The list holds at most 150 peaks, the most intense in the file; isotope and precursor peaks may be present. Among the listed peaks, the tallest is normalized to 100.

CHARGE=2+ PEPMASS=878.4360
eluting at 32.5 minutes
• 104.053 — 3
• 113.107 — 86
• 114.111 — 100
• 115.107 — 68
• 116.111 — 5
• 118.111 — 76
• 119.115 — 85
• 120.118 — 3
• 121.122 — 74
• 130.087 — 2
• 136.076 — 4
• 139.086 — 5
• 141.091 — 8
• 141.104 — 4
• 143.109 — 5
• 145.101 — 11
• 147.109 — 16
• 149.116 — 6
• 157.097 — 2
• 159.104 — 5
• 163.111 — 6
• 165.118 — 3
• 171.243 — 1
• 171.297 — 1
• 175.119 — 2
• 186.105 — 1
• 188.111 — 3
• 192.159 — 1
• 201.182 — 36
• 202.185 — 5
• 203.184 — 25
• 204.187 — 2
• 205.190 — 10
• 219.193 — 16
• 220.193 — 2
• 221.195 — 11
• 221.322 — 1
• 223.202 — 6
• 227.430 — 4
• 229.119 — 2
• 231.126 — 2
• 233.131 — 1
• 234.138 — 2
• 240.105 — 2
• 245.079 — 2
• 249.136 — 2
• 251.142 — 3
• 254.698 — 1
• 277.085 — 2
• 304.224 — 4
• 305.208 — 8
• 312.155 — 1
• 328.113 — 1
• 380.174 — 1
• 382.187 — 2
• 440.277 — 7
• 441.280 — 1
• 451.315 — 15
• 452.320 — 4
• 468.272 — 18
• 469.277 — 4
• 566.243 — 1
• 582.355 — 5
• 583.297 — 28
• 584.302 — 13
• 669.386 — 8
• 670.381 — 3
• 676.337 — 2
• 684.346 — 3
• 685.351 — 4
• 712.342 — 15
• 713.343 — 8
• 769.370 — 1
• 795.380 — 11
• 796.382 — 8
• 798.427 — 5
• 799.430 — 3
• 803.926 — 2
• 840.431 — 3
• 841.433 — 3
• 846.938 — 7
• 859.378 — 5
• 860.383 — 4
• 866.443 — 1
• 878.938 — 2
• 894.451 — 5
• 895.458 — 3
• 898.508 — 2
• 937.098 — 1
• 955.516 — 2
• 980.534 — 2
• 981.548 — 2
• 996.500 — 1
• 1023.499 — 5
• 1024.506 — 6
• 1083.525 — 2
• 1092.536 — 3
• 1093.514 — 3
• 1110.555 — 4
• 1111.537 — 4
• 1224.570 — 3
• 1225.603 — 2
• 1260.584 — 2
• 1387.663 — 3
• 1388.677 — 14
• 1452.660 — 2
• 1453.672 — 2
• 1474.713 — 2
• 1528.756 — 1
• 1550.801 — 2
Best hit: [+304.2054]-YDEM[+15.9949]VESMK[+304.2054] - almost certain, 99%
Modified residues: an iTRAQ 8-plex tag on the N-terminus, oxidation on M4 and an iTRAQ 8-plex tag on K9
Chemical formula: C61[13C]14H122N16[15N]2O25S2
Mass error: -6.0 ppm
Share of listed intensity explained: 68%
Cleavages seen: 8 of 8
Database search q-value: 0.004
Measured neutral mass: 1754.857 Da
Order not fixed by the main ion series: none
Fragment annotation:
y1: 451.32
y2: 582.36
y3: 669.39
y4: 798.43
b1: 468.27
b2: 583.30
b3: 712.34
b4: 859.38
y6-CH4SO: 980.53
b4-CH4SO: 795.38
b5-CH4SO: 894.45
a1: 440.28
a3: 684.35
Imm-M: 104.05
Imm-Y: 136.08
cleaved tag: 305.21
tag reporter: 113.11
tag reporter: 114.11
tag reporter: 115.11
tag reporter: 116.11
tag reporter: 118.11
tag reporter: 119.12
tag reporter: 120.12
tag reporter: 121.12
a1 13C: 441.28
y1 13C: 452.32
b1 13C: 469.28
b2 13C: 584.30
b3 13C: 713.34
b4-CH4SO 13C: 796.38
y4 13C: 799.43
b4 13C: 860.38
b5-CH4SO 13C: 895.46

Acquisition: Sample organism: Capra hircus. Sample conditions: strain: Anhui white goat; material: ovary; itraq mix: prepubertal and pubertal ovaries. Proteolytic enzyme: trypsin. MS instrument: Q Exactive HF.